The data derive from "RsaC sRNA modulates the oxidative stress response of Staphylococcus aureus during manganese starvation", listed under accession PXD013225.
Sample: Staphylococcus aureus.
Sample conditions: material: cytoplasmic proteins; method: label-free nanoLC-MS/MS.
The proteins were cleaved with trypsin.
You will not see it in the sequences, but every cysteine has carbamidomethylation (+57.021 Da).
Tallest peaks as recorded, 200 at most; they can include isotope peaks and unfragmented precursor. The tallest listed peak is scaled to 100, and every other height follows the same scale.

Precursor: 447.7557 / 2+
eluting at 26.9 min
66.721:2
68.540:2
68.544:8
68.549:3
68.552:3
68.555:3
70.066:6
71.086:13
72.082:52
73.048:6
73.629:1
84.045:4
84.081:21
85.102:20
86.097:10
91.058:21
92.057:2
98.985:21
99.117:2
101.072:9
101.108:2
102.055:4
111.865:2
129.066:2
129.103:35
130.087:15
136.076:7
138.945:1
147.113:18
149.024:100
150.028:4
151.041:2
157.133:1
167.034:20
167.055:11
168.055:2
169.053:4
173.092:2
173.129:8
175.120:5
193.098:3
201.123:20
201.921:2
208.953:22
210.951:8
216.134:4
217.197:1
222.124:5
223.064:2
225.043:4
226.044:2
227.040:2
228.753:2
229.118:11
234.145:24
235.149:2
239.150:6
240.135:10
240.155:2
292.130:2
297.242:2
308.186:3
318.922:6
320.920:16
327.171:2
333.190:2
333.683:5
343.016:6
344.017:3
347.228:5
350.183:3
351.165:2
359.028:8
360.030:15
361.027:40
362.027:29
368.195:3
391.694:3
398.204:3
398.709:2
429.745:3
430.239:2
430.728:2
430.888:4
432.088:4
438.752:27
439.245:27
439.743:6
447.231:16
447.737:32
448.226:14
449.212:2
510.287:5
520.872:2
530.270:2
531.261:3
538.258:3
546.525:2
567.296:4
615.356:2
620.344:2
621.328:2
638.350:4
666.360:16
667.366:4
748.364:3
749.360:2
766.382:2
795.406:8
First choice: QKQYISK
Reliability: 0.98
Modified residues: none
Monoisotopic mass: 893.4971 Da
Mass error: -0.2 ppm
Matched intensity: 27%
Bond coverage: 5 of 6
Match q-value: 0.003
Species: Staphylococcus aureus
Peak annotations: 147.11 y1 | 234.15 y2 | 347.23 y3 | 510.29 y4 | 638.35 y5 | 129.10 y1-H2O | 130.09 y1-NH3 | 216.13 y2-H2O | 620.34 y5-H2O | 621.33 y5-NH3 | 239.15 b2-H2O | 240.14 b2-NH3 | 368.20 b3-NH3 | 530.27 b4-H2O | 531.26 b4-NH3 | 101.07 a1 | 438.75 precursor-H2O++ | 439.25 precursor-NH3++ | 84.05 imm. Q-NH3 | 84.08 imm. K-NH3 | 86.10 imm. L/I | 101.11 imm. K | 136.08 imm. Y | 235.15 y2 iso1 | 240.16 b2-H2O iso1 | 439.74 precursor-NH3++ iso1